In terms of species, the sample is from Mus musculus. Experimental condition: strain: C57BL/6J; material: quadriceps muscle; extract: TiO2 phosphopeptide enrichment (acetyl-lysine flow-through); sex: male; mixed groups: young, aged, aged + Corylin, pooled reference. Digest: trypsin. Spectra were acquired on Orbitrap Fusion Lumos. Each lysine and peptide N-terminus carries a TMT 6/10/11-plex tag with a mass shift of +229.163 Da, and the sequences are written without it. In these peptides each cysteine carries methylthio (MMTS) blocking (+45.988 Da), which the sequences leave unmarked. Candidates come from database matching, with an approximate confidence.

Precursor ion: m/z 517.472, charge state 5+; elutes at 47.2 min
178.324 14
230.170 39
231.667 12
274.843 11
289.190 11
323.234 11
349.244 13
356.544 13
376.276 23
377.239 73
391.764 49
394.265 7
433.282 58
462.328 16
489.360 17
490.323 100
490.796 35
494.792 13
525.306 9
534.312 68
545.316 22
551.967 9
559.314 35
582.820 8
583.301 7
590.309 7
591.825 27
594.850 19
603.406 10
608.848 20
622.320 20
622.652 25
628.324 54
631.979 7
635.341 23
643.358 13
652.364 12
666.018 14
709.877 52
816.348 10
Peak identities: y1 +K (376.276), y2 +I (489.360), y3(2+) +R (323.234), y4(2+) +H (391.764), y7(2+) +SDT(ph) (583.301), b1 +F (377.239), b2 +I (490.323), b3 +I (603.406), b6(2+) +NDR (494.792), b7(2+) +E (559.314), b8(2+) +V (608.848), b9(2+) +S (652.364), b10(2+) +D (709.877), y5-H3PO4(2+) (433.282), y6-H3PO4(2+) (490.796), y7-H3PO4(2+) (534.312), y8-H3PO4(2+) (591.825), y9-H3PO4(2+) (635.341), b9-H2O(2+) (643.358), a1 (349.244), a2 (462.328), intact tag (230.170)
Candidate: FIINDREVSDSDT(ph)HRIK
Probability: 0.98
Not ruled out: nothing close
Modified residues: phosphorylation on T13
Chemical formula: C103[13C]8H182N29[15N]2O37P
Bonds covered: 12 of 16
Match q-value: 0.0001
Source protein: Myomesin 2 (Myom2, Q14BI5)
Position in protein: 1049-1065
Neutral mass: 2582.324 Da